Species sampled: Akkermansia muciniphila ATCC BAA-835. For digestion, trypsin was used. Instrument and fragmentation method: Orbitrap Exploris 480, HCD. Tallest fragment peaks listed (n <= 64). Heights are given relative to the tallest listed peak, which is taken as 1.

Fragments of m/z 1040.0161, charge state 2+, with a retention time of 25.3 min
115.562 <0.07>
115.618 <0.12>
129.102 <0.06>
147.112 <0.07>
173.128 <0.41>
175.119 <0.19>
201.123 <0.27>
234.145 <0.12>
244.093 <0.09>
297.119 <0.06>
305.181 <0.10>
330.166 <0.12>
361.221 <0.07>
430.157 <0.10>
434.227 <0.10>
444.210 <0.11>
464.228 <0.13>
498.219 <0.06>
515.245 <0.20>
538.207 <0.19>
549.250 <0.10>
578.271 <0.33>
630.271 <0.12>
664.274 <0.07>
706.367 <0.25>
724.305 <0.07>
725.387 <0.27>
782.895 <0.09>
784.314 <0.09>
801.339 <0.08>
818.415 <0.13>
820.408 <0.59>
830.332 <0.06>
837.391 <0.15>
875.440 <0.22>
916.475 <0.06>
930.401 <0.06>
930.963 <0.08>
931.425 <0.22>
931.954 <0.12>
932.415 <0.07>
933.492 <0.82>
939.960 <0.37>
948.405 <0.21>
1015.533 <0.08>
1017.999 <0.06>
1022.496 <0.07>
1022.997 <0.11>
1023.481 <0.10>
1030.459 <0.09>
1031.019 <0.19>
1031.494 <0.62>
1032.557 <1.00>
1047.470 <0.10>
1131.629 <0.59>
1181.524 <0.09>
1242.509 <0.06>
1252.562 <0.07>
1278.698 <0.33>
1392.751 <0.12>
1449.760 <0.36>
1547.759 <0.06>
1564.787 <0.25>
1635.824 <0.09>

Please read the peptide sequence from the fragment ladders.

Neutral mass 2078.018 Da (precursor m/z 1040.0161, 2+).

The y series is read from the C-terminus and starts from water plus a proton (19.018):
y1 175.119: +156.101 = R
y3 361.221: +186.102 = a gap, perhaps S + V
y4 464.228: +103.007 = C
y5 578.271: +114.043 = N
y6 706.367: +128.096 = K
y7 820.408: +114.041 = N
y8 933.492: +113.084 = L/I
y9 1032.557: +99.065 = V
y10 1131.629: +99.072 = V
y11 1278.698: +147.069 = F
y12 1392.751: +114.053 = N
y13 1449.760: +57.009 = G
y14 1564.787: +115.027 = D
y15 1635.824: +71.037 = A
Final y -> MH+: 443.20 = residues left unassigned

b series read N-terminus first; origin at a proton (1.007):
b2 201.123: +200.116 = a gap, perhaps L/I + S, or T + V
b3 330.166: +129.043 = E
b4 444.210: +114.044 = N
b5 515.245: +71.035 = A
b6 630.271: +115.026 = D
b8 801.339: +171.068 = a gap, perhaps G + N
b9 948.405: +147.066 = F
b10 1047.470: +99.065 = V

These steps get as far as [200.116]ENADGNFVVLNKNC[186.102]R, leaving the gaps open. Each L may be isoleucine.

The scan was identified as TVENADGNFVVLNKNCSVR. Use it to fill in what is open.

- TV: calculated 200.116, observed 200.116
- SV: calculated 186.100, observed 186.102
Calculated mass 2078.021 Da; observed 2078.018 Da.

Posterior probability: 0.99
Assigned peaks: 1032.557 (y9); 933.492 (y8); 1031.494 (precursor-NH3^2); 820.408 (y7); 1131.629 (y10); 173.128 (a2); 939.960 (y17^2); 1449.760 (y13); 578.271 (y5); 1278.698 (y11); 725.387 (y13^2); 201.123 (b2); 1564.787 (y14); 706.367 (y6); 875.440 (y16^2); 948.405 (b9); 515.245 (b5); 1031.019 (precursor-H2O^2); 175.119 (y1); 464.228 (y4); 818.415 (y15^2); 630.271 (b6); 330.166 (b3); 1392.751 (y12); 444.210 (b4); 430.157 (int. ENAD); 1047.470 (b10); 244.093 (int. EN); 784.314 (b8-NH3); 782.895 (y14^2); 1635.824 (y15); 801.339 (b8); 1015.533 (y9-NH3); 361.221 (y3); 930.401 (b9-H2O); 1547.759 (y14-NH3); 498.219 (b5-NH3); 916.475 (y8-NH3)